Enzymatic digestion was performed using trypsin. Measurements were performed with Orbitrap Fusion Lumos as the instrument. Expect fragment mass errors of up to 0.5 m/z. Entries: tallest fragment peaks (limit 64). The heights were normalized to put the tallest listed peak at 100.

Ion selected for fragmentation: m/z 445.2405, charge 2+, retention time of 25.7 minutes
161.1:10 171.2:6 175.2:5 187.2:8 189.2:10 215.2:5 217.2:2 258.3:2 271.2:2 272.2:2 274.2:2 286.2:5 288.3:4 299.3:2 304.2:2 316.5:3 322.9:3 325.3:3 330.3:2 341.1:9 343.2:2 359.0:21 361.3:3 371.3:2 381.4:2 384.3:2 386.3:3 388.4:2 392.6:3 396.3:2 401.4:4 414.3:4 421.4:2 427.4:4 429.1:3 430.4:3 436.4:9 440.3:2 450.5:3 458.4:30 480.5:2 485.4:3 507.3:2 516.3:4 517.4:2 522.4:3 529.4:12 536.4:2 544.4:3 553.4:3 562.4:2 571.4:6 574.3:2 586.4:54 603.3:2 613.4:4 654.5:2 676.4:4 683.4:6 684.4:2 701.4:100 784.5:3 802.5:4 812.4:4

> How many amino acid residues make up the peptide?
9 amino acid residues.

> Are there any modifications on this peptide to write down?
No, there is none to report.

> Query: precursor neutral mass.
Evaluating 2 × (m/z − 1.00728) gives 888.466 Da.

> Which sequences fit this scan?
STDGAGILR (near certain)

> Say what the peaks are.
ion	m/z
a2	161.1
b2-18	171.2
y1	175.2
b2	189.2
y2-17	271.2
b3-18	286.2
y2	288.3
b3	304.2
b4-18	343.2
b4	361.3
y3-17	384.3
y3	401.4
parent-18^2+	436.4
y4	458.4
y5	529.4
a7	574.3
y6	586.4
y7-18	683.4
y7	701.4
y8-18	784.5
y8	802.5